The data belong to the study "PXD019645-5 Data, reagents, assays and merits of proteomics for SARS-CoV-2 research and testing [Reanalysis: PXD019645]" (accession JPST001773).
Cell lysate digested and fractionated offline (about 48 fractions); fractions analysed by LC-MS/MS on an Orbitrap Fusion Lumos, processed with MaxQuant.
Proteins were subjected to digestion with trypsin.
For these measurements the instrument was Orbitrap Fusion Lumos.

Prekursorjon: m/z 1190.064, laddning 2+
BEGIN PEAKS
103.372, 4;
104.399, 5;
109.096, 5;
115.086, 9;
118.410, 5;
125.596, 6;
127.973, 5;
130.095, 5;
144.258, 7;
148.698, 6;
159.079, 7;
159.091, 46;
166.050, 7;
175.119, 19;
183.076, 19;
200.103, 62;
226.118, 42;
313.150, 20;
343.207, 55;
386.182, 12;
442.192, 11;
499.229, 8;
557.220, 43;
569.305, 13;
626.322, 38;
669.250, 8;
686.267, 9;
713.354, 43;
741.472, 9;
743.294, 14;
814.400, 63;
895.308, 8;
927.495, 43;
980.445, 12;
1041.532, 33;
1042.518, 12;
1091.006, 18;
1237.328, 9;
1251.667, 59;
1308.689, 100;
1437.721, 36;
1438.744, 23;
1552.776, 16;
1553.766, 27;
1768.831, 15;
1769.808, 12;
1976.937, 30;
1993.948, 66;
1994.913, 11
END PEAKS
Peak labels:
175.119 → y1 +R
343.207 → y3 +PA
569.305 → y5 +PE
626.322 → y6 +G
713.354 → y7 +S
814.400 → y8 +T
927.495 → y9 +L
1041.532 → y10 +N
1251.667 → y12 +PL
1308.689 → y13 +G
1437.721 → y14 +E
1552.776 → y15 +D
1768.831 → y17 +SE
1993.948 → y19 +PQ
200.103 → b2 +AQ
386.182 → b3 +W
1976.937 → y19-NH3
183.076 → b2-NH3
226.118 → int(PQ)
313.150 → int(PQS)
442.192 → int(PQSE)
499.229 → int(WPQS)
557.220 → int(PQSED)
686.267 → int(PQSEDE)
159.091 → W immonium
Putative IDs:
1. AQWPQSEDEGPLNLTSGPEPAR | 99%
Mods: none
Chemical formula: C102H155N29O37
Calculated mass: 2378.1139 Da
Share of listed intensity explained: 79%
Bond coverage: 15 of 21
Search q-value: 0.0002
Precursor neutral mass: 2378.113 Da